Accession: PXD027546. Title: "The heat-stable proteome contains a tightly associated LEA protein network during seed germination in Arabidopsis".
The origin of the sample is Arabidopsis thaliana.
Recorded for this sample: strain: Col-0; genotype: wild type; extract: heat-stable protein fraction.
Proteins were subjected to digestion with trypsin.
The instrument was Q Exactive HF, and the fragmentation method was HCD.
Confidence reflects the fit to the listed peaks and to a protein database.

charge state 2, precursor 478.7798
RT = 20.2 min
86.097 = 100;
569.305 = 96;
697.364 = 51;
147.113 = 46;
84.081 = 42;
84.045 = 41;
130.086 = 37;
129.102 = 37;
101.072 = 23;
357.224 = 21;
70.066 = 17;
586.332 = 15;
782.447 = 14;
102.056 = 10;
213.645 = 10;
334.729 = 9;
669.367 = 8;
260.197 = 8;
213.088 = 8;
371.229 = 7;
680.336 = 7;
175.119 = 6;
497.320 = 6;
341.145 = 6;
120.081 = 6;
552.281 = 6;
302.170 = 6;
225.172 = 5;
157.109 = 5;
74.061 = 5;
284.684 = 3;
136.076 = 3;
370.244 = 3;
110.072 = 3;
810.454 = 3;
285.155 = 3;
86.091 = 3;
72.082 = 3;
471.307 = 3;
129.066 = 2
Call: RISPDQIK, 0.98
Molecular formula: C41H73N13O13
Backbone bonds with an ion: 4 of 7
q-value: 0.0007
Stretches of unproven order: R1-S3, P4-D5
Ion assignments: 70.07: Imm-P, 84.05: Imm-Q-NH3, 84.08: Imm-K-NH3, 86.10: Imm-L/I, 101.07: Imm-Q, 129.10: y1-H2O, 130.09: y1-NH3, 147.11: y1, 213.09: internal PD, 260.20: y2, 285.16: b5^2, 341.15: internal PDQ, 357.22: b3, 370.24: y3-H2O, 371.23: y3-NH3, 552.28: b5-NH3, 569.31: b5, 669.37: a6, 680.34: b6-NH3, 697.36: b6, 782.45: y7-H2O, 810.45: b7